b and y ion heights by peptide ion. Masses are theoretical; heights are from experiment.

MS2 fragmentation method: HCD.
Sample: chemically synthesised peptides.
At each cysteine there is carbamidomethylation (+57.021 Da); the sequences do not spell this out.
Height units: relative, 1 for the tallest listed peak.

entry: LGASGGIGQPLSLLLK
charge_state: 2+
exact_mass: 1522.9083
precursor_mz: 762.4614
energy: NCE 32
mz: [147.113, 171.113, 242.150, 260.197, 329.182, 373.281, 386.203, 443.225, 486.365, 556.309, 573.397, 741.389, 783.534, 968.614, 1038.558, 1081.698, 1138.719, 1195.741, 1282.773, 1410.832]
I: [0.120, 0.349, 0.184, 0.190, 0.099, 0.151, 0.097, 0.201, 0.121, 0.094, 0.158, 0.093, 0.914, 1.000, 0.043, 0.155, 0.212, 0.324, 0.171, 0.036]
annotation: ["y_1", "b_2", "b_3", "y_2", "b_4", "y_3", "b_5", "b_6", "y_4", "b_7", "y_5", "b_9", "y_7", "y_9", "b_12", "y_10", "y_11", "y_12", "y_13", "y_15"]

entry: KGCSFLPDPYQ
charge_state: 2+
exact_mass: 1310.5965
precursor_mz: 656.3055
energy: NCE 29
mz: [147.076, 186.124, 310.140, 346.154, 347.173, 395.699, 407.193, 433.186, 453.213, 501.739, 522.219, 580.255, 619.272, 693.339, 732.356, 790.392, 905.419, 1002.471, 1165.535]
I: [1.000, 0.007, 0.194, 0.030, 0.011, 0.009, 0.554, 0.020, 0.028, 0.143, 0.049, 0.106, 0.348, 0.523, 0.074, 0.032, 0.616, 0.070, 0.344]
annotation: ["y_1", "b_2", "y_2", "b_3", "b_6 2+", "b_7 2+", "y_3", "b_4", "b_8 2+", "b_9 2+", "y_4", "b_5", "y_5", "b_6", "y_6", "b_7", "b_8", "b_9", "b_10"]

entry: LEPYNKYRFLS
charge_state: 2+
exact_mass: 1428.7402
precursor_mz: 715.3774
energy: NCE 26
mz: [106.050, 219.134, 243.134, 340.187, 366.202, 464.256, 503.250, 522.303, 532.780, 545.788, 594.314, 606.314, 617.293, 658.835, 662.856, 685.367, 745.388, 813.462, 908.451, 927.505, 1064.552, 1090.568, 1187.621, 1211.621, 1316.663]
I: [0.001, 0.003, 0.075, 0.004, 0.002, 0.010, 0.017, 0.014, 0.009, 0.015, 1.000, 0.020, 0.004, 0.035, 0.041, 0.041, 0.002, 0.018, 0.003, 0.034, 0.002, 0.016, 0.083, 0.002, 0.001]
annotation: ["y_1", "y_2", "b_2", "b_3", "y_3", "y_7 2+", "b_4", "y_4", "b_8 2+", "y_8 2+", "y_9 2+", "b_9 2+", "b_5", "y_10 2+", "b_10 2+", "y_5", "b_6", "y_6", "b_7", "y_7", "b_8", "y_8", "y_9", "b_9", "y_10"]

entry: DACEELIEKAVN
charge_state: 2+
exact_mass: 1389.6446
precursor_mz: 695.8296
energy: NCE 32
mz: [133.061, 187.071, 232.129, 303.166, 347.102, 431.261, 476.145, 544.750, 560.304, 580.269, 602.798, 605.187, 673.388, 718.271, 786.472, 831.355, 915.515, 960.398, 1044.557, 1088.493, 1159.530, 1204.588, 1258.598]
I: [1.000, 0.275, 0.285, 0.037, 0.575, 0.423, 0.208, 0.040, 0.465, 0.017, 0.015, 0.371, 0.386, 0.404, 0.238, 0.204, 0.153, 0.146, 0.123, 0.023, 0.369, 0.019, 0.058]
annotation: ["y_1", "b_2", "y_2", "y_3", "b_3", "y_4", "b_4", "b_9 2+", "y_5", "b_10 2+", "y_10 2+", "b_5", "y_6", "b_6", "y_7", "b_7", "y_8", "b_8", "y_9", "b_9", "b_10", "y_10", "b_11"]

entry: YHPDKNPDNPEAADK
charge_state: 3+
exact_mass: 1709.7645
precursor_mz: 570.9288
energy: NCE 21
mz: [147.113, 262.140, 301.130, 315.658, 333.177, 372.680, 378.177, 398.182, 404.214, 478.720, 484.217, 535.741, 541.239, 599.789, 630.309, 641.304, 654.286, 657.302, 689.805, 705.828, 725.323, 744.352, 755.347, 774.358, 782.837, 859.379, 956.432, 967.427, 1070.475]
I: [0.010, 0.004, 0.422, 0.004, 0.002, 0.002, 0.002, 0.001, 0.006, 0.017, 0.033, 0.002, 0.011, 0.013, 0.024, 0.004, 0.005, 0.007, 0.002, 1.000, 0.005, 0.026, 0.004, 0.002, 0.015, 0.002, 0.014, 0.002, 0.005]
annotation: ["y_1", "y_2", "b_2", "y_6 2+", "y_3", "y_7 2+", "b_6 2+", "b_3", "y_4", "y_9 2+", "b_8 2+", "y_10 2+", "b_9 2+", "y_11 2+", "y_6", "b_5", "b_11 2+", "y_12 2+", "b_12 2+", "y_13 2+", "b_13 2+", "y_7", "b_6", "y_14 2+", "b_14 2+", "y_8", "y_9", "b_8", "y_10"]

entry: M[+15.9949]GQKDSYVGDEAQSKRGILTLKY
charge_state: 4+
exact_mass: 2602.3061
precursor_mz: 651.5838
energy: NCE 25
mz: [182.081, 205.064, 310.176, 332.142, 333.123, 413.674, 423.260, 459.945, 463.208, 491.719, 502.959, 524.308, 541.302, 549.232, 560.309, 589.866, 593.332, 599.613, 613.753, 653.896, 689.414, 715.039, 727.692, 753.936, 765.386, 800.424, 808.085, 811.449, 819.431, 826.340, 839.960, 889.494, 925.408]
I: [0.491, 0.011, 0.063, 0.027, 0.023, 0.103, 0.017, 0.029, 0.063, 0.019, 0.048, 0.018, 0.056, 0.036, 0.196, 0.026, 0.202, 0.016, 0.029, 0.053, 0.125, 0.018, 0.026, 0.100, 0.060, 0.044, 0.136, 0.130, 0.021, 0.414, 1.000, 0.193, 0.048]
annotation: ["y_1", "b_2", "y_2", "b_6 2+", "b_3", "b_7 2+", "y_3", "y_12 3+", "b_8 2+", "b_9 2+", "y_13 3+", "y_4", "y_14 3+", "b_10 2+", "y_15 3+", "y_10 2+", "y_16 3+", "b_16 3+", "b_11 2+", "y_11 2+", "y_12 2+", "y_19 3+", "b_20 3+", "y_13 2+", "b_21 3+", "y_21 3+", "b_22 3+", "y_14 2+", "y_22 3+", "b_7", "y_15 2+", "y_16 2+", "b_8"]

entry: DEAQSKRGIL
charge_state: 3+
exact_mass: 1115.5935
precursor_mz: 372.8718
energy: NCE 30
mz: [132.102, 245.077, 293.705, 337.221, 401.251, 436.769, 458.309, 501.291, 586.404, 673.436, 801.494]
I: [0.351, 0.195, 0.023, 0.227, 0.217, 1.000, 0.088, 0.109, 0.109, 0.730, 0.054]
annotation: ["y_1", "b_2", "y_5 2+", "y_6 2+", "y_7 2+", "y_8 2+", "y_4", "y_9 2+", "y_5", "y_6", "y_7"]

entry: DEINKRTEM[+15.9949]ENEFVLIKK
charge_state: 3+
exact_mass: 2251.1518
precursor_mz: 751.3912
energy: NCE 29
mz: [147.113, 245.077, 275.208, 358.161, 388.292, 472.204, 501.376, 600.444, 631.788, 688.809, 747.513, 753.330, 826.865, 876.399, 876.555, 890.985, 932.941, 948.006, 989.483, 1004.548]
I: [1.000, 0.732, 0.791, 0.139, 0.167, 0.060, 0.112, 0.095, 0.072, 0.134, 0.149, 0.338, 0.471, 0.545, 0.087, 0.246, 0.527, 0.354, 0.221, 0.182]
annotation: ["y_1", "b_2", "y_2", "b_3", "y_3", "b_4", "y_4", "y_5", "b_10 2+", "b_11 2+", "y_6", "b_12 2+", "b_13 2+", "b_14 2+", "y_7", "y_14 2+", "b_15 2+", "y_15 2+", "b_16 2+", "y_16 2+"]

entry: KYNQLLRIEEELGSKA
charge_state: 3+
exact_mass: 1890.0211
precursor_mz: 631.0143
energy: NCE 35
mz: [136.074, 218.150, 292.166, 305.182, 362.203, 406.208, 458.772, 475.287, 515.314, 534.267, 566.304, 579.835, 604.330, 622.846, 644.356, 647.351, 679.388, 708.878, 733.373, 743.417, 760.435, 765.420, 793.930, 800.439, 837.446, 862.415, 881.970, 916.536, 975.499, 1029.620, 1131.600, 1158.663, 1287.706]
I: [0.406, 1.000, 0.231, 0.312, 0.421, 0.053, 0.175, 0.240, 0.040, 0.050, 0.065, 0.176, 0.087, 0.095, 0.397, 0.065, 0.108, 0.855, 0.081, 0.217, 0.046, 0.276, 0.332, 0.532, 0.246, 0.043, 0.508, 0.043, 0.045, 0.029, 0.038, 0.043, 0.032]
annotation: ["imm. Y", "y_2", "b_2", "y_3", "y_4", "b_3", "b_7 2+", "y_5", "b_8 2+", "b_4", "y_10 2+", "b_9 2+", "y_6", "y_11 2+", "b_10 2+", "b_5", "y_12 2+", "b_11 2+", "y_7", "y_13 2+", "b_6", "b_12 2+", "b_13 2+", "y_14 2+", "b_14 2+", "y_8", "y_15 2+", "b_7", "y_9", "b_8", "y_10", "b_9", "b_10"]

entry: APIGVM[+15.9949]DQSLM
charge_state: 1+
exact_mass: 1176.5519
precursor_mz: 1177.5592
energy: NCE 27
mz: [169.097, 282.181, 339.203, 438.271, 478.233, 585.307, 700.333, 740.295, 828.392, 839.364, 896.385, 915.424, 1009.469, 1028.508, 1106.522]
I: [0.096, 0.072, 0.185, 0.440, 0.067, 0.628, 0.668, 0.328, 0.701, 0.069, 0.267, 0.644, 0.196, 1.000, 0.436]
annotation: ["b_2", "b_3", "b_4", "b_5", "y_4", "b_6", "b_7", "y_6", "b_8", "y_7", "y_8", "b_9", "y_9", "b_10", "y_10"]